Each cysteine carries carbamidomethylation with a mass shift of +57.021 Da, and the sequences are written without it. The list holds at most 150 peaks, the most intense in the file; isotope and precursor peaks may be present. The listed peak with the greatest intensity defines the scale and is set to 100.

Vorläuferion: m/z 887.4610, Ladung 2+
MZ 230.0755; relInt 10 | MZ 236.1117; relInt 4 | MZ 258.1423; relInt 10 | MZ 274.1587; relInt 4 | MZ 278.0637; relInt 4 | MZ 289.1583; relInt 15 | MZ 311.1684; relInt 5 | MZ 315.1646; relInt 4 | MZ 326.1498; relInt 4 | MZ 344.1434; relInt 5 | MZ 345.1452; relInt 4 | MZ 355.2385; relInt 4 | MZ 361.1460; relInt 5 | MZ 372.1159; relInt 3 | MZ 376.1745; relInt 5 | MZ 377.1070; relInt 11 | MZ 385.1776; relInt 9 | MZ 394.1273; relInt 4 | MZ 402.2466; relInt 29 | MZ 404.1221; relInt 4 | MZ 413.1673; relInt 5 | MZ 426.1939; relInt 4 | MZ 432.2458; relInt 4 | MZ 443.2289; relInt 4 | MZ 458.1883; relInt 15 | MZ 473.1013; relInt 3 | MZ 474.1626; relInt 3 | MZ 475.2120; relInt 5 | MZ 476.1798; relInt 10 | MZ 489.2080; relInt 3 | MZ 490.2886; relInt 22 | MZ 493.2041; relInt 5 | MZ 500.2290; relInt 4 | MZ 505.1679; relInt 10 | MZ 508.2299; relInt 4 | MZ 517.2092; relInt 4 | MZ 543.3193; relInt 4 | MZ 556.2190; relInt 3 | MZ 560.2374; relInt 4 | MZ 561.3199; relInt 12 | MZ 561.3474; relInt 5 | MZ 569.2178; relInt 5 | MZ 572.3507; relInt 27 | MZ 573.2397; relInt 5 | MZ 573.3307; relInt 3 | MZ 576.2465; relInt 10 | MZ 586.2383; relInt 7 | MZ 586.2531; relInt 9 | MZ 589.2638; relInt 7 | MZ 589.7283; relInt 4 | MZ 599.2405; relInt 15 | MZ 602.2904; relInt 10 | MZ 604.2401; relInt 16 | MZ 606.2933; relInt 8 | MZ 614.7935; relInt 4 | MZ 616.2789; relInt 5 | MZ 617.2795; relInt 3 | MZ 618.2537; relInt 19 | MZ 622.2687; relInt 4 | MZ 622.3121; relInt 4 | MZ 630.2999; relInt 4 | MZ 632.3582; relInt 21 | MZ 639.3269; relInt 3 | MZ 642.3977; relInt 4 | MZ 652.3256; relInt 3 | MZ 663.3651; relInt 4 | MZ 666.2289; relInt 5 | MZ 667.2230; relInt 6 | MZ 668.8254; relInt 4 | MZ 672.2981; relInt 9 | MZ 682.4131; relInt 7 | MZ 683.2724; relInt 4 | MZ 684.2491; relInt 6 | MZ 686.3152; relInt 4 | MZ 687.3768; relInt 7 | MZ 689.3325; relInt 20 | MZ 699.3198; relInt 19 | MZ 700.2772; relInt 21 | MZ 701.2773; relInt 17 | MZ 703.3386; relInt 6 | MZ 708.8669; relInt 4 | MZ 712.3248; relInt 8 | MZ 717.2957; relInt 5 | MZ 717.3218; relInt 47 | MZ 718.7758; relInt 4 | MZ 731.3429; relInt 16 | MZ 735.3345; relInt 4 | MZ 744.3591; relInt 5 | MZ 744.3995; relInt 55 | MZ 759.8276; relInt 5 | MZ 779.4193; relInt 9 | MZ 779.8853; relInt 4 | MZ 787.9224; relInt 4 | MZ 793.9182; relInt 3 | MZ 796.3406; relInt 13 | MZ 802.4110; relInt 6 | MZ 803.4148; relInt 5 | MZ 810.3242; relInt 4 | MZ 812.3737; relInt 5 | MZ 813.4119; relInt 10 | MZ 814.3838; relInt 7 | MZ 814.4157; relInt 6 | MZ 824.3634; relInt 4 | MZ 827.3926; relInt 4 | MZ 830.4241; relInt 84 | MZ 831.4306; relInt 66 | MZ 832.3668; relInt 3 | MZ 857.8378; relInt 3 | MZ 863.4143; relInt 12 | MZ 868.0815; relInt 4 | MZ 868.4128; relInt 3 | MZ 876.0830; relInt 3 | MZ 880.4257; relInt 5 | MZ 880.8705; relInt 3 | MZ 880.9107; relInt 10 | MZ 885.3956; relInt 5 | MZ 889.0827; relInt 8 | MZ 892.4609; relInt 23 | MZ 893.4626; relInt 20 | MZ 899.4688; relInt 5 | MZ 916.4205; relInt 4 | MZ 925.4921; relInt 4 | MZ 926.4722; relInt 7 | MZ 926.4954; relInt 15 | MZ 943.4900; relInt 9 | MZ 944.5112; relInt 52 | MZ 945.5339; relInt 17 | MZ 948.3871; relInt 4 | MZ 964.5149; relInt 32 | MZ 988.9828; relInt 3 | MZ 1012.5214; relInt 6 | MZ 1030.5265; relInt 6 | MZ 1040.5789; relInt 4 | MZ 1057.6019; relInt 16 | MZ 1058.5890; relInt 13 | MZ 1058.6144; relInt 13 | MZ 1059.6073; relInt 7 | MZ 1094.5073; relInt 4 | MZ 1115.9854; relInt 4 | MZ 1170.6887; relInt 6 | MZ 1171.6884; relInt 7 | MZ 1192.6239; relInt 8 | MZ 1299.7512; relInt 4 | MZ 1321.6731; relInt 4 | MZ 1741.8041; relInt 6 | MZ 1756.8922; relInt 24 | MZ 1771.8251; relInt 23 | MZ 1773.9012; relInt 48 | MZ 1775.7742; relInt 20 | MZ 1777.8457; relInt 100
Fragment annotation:
y2: 289.1583
y3: 402.2466
y5: 572.3507
y6: 687.3768
y7: 744.3995
y9: 944.5112
y10: 1057.6019
y11: 1170.6887
b4: 476.1798
b5: 604.2401
b6: 717.3218
b8: 943.4900
b9: 1030.5265
y8-H2O: 813.4119
y9-H2O: 926.4954
y10-NH3: 1040.5789
b6-H2O: 699.3198
b8-H2O: 925.4921
b8-NH3: 926.4722
b9-H2O: 1012.5214
a5: 576.2465
a6: 689.3325
GDG internal: 230.0755
LSG internal: 258.1423
CDQ internal: 404.1221
TCDQ internal: 505.1679
CDQL internal: 517.2092
y8-H2O+i: 814.4157
y10+i: 1058.6144
y11+i: 1171.6884
Rank 1: VTCDQLILSGDGLLNR
Match confidence: confident
Could also be: n/a
Mods: only the fixed ones; Molecular formula: C74H128N22O26S; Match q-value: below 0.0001; Protein: FAD dependent oxidoreductase (CCNA_03229, A0A0H3CCN0); Position in protein: 232-247

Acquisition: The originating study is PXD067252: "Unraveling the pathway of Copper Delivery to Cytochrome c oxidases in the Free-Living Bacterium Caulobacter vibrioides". The sample was sourced from Caulobacter vibrioides NA1000. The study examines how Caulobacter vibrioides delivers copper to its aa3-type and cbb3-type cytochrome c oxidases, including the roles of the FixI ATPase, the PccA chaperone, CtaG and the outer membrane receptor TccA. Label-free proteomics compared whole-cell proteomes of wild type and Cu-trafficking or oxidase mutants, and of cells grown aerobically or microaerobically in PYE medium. Conditions of this sample: strain: NA1000; material: whole cells. The protease here was trypsin. Measurements were performed with timsTOF Pro as the instrument.